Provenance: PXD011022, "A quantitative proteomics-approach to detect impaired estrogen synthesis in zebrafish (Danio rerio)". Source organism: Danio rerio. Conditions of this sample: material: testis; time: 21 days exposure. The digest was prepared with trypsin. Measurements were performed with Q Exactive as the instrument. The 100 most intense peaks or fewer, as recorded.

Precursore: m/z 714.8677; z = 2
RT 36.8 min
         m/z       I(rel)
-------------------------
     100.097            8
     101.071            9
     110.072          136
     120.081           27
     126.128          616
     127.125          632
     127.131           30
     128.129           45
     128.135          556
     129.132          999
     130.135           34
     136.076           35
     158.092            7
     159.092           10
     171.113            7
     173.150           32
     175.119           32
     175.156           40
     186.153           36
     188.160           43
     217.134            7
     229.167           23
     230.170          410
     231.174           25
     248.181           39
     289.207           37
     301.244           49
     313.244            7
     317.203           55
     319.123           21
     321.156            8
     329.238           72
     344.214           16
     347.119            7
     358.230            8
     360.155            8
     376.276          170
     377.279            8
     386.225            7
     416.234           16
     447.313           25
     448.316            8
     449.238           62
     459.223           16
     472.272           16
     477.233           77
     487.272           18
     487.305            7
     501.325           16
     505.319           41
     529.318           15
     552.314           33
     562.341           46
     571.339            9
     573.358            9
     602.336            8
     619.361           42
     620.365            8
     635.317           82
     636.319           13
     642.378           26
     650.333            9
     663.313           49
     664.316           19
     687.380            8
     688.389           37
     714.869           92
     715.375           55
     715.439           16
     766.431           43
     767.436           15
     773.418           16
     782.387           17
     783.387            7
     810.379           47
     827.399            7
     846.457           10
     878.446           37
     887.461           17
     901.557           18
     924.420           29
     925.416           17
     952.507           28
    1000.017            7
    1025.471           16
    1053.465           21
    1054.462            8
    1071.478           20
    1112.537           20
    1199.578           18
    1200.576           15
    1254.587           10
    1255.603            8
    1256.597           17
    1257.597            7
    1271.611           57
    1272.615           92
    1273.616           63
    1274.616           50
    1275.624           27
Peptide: [TMT6plex]-SC[Carbamidomethyl]WFNEK[TMT6plex] (high, 99%)
PTMs: a TMT 6/10/11-plex tag on the N-terminus, carbamidomethylation on C2 and a TMT 6/10/11-plex tag on K7
Molecular formula: C59[13C]8H99N13[15N]2O17S
Theoretical neutral mass: 1427.7273 Da
Precursor error: -4.5 ppm
Intensity explained: 75%
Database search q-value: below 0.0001
Assigned peaks:
120.081	imm. F
126.128	reporter
127.125	reporter
127.131	reporter
128.129	reporter
128.135	reporter
129.132	reporter
130.135	reporter
159.092	imm. W
230.170	whole tag
231.174	whole tag M+1
289.207	a1
317.203	b1
376.276	y1
377.279	y1 M+1
449.238	a2
459.223	b2-H2O
477.233	b2
487.305	y2-H2O
505.319	y2
602.336	y3-NH3
619.361	y3
620.365	y3 M+1
635.317	a3
636.319	a3 M+1
663.313	b3
664.316	b3 M+1
714.869	precursor++
715.375	precursor++ M+1
766.431	y4
767.436	y4 M+1
782.387	a4
783.387	a4 M+1
810.379	b4
924.420	b5
925.416	b5 M+1
952.507	y5
1025.471	a6
1053.465	b6
1054.462	b6 M+1
1112.537	y6